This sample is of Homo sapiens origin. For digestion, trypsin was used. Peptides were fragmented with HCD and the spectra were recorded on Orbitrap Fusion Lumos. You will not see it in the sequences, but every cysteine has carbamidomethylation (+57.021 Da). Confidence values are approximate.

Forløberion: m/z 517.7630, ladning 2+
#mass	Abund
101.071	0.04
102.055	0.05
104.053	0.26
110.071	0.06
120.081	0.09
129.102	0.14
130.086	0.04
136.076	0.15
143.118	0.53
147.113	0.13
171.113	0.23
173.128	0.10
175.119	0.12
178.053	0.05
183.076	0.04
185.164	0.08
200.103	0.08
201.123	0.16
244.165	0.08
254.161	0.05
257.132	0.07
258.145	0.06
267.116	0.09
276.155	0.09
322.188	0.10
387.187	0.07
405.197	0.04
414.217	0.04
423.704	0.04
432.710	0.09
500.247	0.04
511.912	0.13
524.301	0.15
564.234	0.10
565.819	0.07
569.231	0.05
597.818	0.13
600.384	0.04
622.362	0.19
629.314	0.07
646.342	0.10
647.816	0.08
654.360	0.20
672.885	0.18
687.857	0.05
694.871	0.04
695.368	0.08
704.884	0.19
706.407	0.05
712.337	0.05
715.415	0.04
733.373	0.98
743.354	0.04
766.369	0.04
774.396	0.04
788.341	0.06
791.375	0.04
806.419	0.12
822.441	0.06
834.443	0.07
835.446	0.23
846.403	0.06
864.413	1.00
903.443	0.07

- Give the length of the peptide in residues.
  9 residues in total.

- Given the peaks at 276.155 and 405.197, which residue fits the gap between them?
  The residue mass of glutamate (E) is 129.043, which matches the gap of 129.042.

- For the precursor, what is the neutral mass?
  The neutral mass is 1033.511 Da, from (m/z − 1.00728) × 2.

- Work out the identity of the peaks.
  147.11,y1 +K
276.16,y2 +E
405.20,y3 +E
646.34,y5 +QL
733.37,y6 +S
864.41,y7 +M
432.71,y7^2
171.11,b2 +GL
129.10,y1-H2O
130.09,y1-NH3
258.15,y2-H2O
387.19,y3-H2O
629.31,y5-NH3
846.40,y7-H2O
423.70,y7-H2O^2
143.12,a2
101.07,immonium Q
102.06,immonium E
104.05,immonium M

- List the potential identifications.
  GLMSQLEEK
Certainty: high